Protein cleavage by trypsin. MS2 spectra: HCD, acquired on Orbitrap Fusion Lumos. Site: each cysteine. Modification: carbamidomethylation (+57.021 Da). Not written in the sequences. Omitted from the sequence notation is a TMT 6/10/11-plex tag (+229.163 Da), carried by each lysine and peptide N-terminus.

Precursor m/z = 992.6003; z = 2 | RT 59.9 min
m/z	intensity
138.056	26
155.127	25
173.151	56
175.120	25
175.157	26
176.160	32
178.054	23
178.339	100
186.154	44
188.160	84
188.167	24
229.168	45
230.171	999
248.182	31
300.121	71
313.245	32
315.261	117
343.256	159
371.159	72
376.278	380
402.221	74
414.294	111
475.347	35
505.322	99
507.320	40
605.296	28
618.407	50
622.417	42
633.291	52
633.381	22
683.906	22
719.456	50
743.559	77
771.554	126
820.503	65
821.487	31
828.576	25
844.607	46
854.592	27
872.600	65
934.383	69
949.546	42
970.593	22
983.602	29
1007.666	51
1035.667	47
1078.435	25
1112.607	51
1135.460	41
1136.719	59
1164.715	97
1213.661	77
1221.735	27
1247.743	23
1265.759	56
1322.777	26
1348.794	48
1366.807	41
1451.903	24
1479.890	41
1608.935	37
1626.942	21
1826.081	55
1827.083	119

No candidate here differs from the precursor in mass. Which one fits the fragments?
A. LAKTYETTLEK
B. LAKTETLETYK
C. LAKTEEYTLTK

A fits best. Matching the b and y ions to the spectrum gives 21 for A, 9 for B and 9 for C.

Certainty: near certain, 99%
Peak assignments:
- intact tag, 230.17
- a1, 315.26
- b1, 343.26
- y1, 376.28
- b2, 414.29
- y2, 505.32
- y3, 618.41
- b7++, 633.38
- b8++, 683.91
- y4, 719.46
- a3, 743.56
- b3, 771.55
- y5, 820.50
- y10++, 821.49
- a4, 844.61
- b4-H2O, 854.59
- b4, 872.60
- y6, 949.55
- precursor-H2O++, 983.60
- a5, 1007.67
- b5, 1035.67
- y7, 1112.61
- a6, 1136.72
- b6, 1164.72
- y8, 1213.66
- b7-H2O, 1247.74
- b7, 1265.76
- b8-H2O, 1348.79
- b8, 1366.81
- a9, 1451.90
- b9, 1479.89
- b10, 1608.94